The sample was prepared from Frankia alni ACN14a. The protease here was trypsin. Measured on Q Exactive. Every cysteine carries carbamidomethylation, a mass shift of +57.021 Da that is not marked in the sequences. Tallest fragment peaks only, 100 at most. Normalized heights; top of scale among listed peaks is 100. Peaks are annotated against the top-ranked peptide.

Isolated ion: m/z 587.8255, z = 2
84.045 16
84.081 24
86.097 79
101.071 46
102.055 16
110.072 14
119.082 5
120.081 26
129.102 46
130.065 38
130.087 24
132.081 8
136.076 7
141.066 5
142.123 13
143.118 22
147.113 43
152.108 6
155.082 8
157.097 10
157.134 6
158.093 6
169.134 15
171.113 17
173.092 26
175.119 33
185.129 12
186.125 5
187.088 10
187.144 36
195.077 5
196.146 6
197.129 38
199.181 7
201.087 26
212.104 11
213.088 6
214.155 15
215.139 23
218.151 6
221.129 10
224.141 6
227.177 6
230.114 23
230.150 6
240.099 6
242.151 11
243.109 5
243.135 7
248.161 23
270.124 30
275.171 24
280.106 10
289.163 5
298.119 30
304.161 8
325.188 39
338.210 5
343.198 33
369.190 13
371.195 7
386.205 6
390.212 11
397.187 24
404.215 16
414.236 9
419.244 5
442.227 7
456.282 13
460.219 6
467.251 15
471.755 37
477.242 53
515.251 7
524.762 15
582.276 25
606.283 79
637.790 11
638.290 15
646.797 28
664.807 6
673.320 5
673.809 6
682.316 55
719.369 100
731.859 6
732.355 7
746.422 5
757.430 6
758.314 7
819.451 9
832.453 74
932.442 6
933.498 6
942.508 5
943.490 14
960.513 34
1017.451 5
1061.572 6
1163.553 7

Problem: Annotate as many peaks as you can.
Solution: 175.119 is y1, 289.163 is y2, 390.212 is y3, 477.242 is y4, 606.283 is y5, 719.369 is y6, 832.453 is y7, 960.513 is y8, 215.139 is b2, 343.198 is b3, 456.282 is b4, 158.093 is y1-17, 460.219 is y4-17, 942.508 is y8-18, 943.490 is y8-17, 471.755 is y8-18^2, 197.129 is b2-18, 325.188 is b3-18, 187.144 is a2, 84.045 is imm(E-18), 86.097 is imm(L/I), 101.071 is imm(Q), 102.055 is imm(E)

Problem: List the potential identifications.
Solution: LTQLLESTNR (very strong, 99%)

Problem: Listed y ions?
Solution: y1, y2, y3, y4, y5, y6, y7 and y8.

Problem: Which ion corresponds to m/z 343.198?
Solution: m/z: 343.198 | Ion: b3 | Description: the first 3 residues (LTQ), charge 1+

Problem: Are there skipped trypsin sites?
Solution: The peptide contains none.